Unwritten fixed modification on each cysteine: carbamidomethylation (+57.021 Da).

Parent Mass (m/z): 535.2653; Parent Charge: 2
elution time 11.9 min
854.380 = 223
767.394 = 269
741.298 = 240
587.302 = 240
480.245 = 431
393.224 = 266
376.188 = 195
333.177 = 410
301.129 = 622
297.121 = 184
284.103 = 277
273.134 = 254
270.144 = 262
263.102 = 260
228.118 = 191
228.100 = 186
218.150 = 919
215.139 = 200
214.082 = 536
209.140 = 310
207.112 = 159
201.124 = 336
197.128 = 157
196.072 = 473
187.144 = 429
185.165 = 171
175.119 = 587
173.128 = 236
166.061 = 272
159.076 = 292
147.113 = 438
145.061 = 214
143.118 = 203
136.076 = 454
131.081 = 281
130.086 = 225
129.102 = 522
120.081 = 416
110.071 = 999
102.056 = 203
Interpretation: GSSASSIFDAK (prob. 0.99)
Chemical formula: C45H72N12O18
Monoisotopic mass: 1068.5088 Da
Matched intensity: 36%
Backbone bonds with an ion: 6 of 10
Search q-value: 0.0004
Protein's organism: Clonorchis sinensis
What each peak is: 120.081 is immonium F; 129.102 is y1-H2O; 130.086 is y1-NH3; 145.061 is b2; 147.113 is y1; 201.124 is y2-NH3; 214.082 is b3-H2O; 218.150 is y2; 333.177 is y3; 376.188 is int. IFD; 480.245 is y4; 767.394 is y7

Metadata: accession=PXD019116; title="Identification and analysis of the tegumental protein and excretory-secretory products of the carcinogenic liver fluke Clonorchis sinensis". Species listed for the study: Rattus norvegicus and Clonorchis sinensis. Experimental condition: time: adult stage. For digestion, trypsin was used. Acquisition instrument: LTQ Orbitrap Elite.